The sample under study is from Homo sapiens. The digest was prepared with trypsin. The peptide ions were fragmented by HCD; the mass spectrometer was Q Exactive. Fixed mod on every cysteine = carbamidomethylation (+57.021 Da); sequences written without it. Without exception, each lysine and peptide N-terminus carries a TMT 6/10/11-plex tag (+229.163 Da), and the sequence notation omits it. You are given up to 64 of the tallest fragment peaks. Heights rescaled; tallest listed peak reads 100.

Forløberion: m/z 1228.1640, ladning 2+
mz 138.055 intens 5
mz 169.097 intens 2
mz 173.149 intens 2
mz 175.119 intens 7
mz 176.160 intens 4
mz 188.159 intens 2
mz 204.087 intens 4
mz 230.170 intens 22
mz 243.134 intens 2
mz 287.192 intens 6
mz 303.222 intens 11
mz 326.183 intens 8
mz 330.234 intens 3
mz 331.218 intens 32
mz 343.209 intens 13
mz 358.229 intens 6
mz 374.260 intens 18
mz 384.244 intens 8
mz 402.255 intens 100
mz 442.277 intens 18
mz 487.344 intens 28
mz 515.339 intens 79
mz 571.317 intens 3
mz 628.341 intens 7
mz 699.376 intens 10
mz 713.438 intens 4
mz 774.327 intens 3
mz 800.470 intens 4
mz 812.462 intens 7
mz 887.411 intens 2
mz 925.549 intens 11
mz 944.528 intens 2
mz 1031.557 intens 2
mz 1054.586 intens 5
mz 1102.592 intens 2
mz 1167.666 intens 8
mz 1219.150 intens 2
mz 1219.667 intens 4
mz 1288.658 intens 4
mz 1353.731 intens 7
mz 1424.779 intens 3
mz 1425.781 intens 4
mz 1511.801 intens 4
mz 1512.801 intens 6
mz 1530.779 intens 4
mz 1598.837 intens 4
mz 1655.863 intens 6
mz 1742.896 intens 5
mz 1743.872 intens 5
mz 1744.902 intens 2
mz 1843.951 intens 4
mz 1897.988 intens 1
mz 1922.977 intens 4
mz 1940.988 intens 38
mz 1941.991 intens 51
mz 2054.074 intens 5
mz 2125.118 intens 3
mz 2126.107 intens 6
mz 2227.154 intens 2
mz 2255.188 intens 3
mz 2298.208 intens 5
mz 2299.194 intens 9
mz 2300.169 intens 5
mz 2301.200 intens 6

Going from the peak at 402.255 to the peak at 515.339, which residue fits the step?
A difference of 113.084 is observed; it matches leucine or isoleucine (L/I), residue mass 113.084.

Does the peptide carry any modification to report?
Negative.

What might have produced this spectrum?
TALPTSGSSAGELELLAGEVPAR
Chance of being right: 99%
Also possible: none found

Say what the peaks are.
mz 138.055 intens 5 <none>
mz 169.097 intens 2 <internal PA>
mz 173.149 intens 2 <none>
mz 175.119 intens 7 <y1>
mz 176.160 intens 4 <none>
mz 188.159 intens 2 <none>
mz 204.087 intens 4 <none>
mz 230.170 intens 22 <tag ion>
mz 243.134 intens 2 <internal EL>
mz 287.192 intens 6 <none>
mz 303.222 intens 11 <a1>
mz 326.183 intens 8 <y3-17>
mz 330.234 intens 3 <none>
mz 331.218 intens 32 <b1>
mz 343.209 intens 13 <y3>
mz 358.229 intens 6 <none>
mz 374.260 intens 18 <a2>
mz 384.244 intens 8 <b2-18>
mz 402.255 intens 100 <b2>
mz 442.277 intens 18 <y4>
mz 487.344 intens 28 <a3>
mz 515.339 intens 79 <b3>
mz 571.317 intens 3 <y5>
mz 628.341 intens 7 <y6>
mz 699.376 intens 10 <y7>
mz 713.438 intens 4 <b5>
mz 774.327 intens 3 <none>
mz 800.470 intens 4 <b6>
mz 812.462 intens 7 <y8>
mz 887.411 intens 2 <none>
mz 925.549 intens 11 <y9>
mz 944.528 intens 2 <b8>
mz 1031.557 intens 2 <b9>
mz 1054.586 intens 5 <y10>
mz 1102.592 intens 2 <b10>
mz 1167.666 intens 8 <y11>
mz 1219.150 intens 2 <precursor-18^2>
mz 1219.667 intens 4 <none>
mz 1288.658 intens 4 <b12>
mz 1353.731 intens 7 <y13>
mz 1424.779 intens 3 <y14>
mz 1425.781 intens 4 <y14 isotope>
mz 1511.801 intens 4 <y15>
mz 1512.801 intens 6 <y15 isotope>
mz 1530.779 intens 4 <b14>
mz 1598.837 intens 4 <y16>
mz 1655.863 intens 6 <y17>
mz 1742.896 intens 5 <y18>
mz 1743.872 intens 5 <none>
mz 1744.902 intens 2 <none>
mz 1843.951 intens 4 <y19>
mz 1897.988 intens 1 <none>
mz 1922.977 intens 4 <y20-18>
mz 1940.988 intens 38 <y20>
mz 1941.991 intens 51 <y20 isotope>
mz 2054.074 intens 5 <y21>
mz 2125.118 intens 3 <y22>
mz 2126.107 intens 6 <y22 isotope>
mz 2227.154 intens 2 <none>
mz 2255.188 intens 3 <none>
mz 2298.208 intens 5 <none>
mz 2299.194 intens 9 <none>
mz 2300.169 intens 5 <none>
mz 2301.200 intens 6 <none>

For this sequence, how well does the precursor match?
That is an error of -1.4 ppm, since the calculated m/z is 1228.1657.

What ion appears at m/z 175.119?
m/z 175.119, ion y1, the last residue (R), charge 1+.